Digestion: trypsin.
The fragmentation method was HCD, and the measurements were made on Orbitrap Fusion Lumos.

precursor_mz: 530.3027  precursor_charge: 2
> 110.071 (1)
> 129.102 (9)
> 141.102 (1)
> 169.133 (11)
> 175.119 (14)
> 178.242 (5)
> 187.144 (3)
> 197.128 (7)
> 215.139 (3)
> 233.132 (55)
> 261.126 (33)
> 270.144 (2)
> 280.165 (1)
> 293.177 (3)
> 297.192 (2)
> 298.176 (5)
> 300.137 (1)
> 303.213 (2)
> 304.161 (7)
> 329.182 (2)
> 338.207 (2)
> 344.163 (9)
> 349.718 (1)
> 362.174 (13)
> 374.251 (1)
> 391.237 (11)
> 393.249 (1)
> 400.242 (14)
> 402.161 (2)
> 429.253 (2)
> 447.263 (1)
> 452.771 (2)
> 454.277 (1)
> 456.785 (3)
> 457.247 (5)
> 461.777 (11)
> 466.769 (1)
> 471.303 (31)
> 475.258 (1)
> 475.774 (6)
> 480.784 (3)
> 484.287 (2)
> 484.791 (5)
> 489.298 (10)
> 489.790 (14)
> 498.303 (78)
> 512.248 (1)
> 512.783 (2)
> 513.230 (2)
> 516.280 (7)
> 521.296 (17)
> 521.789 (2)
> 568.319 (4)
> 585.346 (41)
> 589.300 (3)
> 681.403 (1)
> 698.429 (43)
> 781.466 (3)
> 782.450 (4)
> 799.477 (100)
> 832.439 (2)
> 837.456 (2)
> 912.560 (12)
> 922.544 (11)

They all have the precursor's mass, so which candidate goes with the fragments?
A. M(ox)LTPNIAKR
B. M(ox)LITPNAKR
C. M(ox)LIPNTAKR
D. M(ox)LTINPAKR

Best fit: D
The counts of b and y ions that match are 11 for A, 11 for B, 8 for C and 16 for D.

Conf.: near certain
Fragment annotation: {"y1 +R": 175.12, "y2 +K": 303.21, "y3 +A": 374.25, "y4 +P": 471.30, "y5 +N": 585.35, "y5^2+": 293.18, "y6 +I": 698.43, "y6^2+": 349.72, "y7 +T": 799.48, "y7^2+": 400.24, "y8 +L": 912.56, "y8^2+": 456.79, "b2 +M(ox)L": 261.13, "b3 +T": 362.17, "b4 +I": 475.26, "b5 +N": 589.30, "y4-NH3": 454.28, "y5-NH3": 568.32, "y6-NH3": 681.40, "y7-H2O": 781.47, "y7-NH3": 782.45, "y7-H2O^2+": 391.24, "b2-CH4SO": 197.13, "b3-CH4SO": 298.18, "b3-H2O": 344.16, "b4-H2O": 457.25, "a2": 233.13, "a4": 447.26, "precursor-CH4SO^2+": 498.30, "precursor-H2O^2+": 521.30, "precursor-NH3^2+": 521.79, "internal LT-CO": 187.14, "internal LT": 215.14, "internal PAK": 297.19, "internal TIN": 329.18}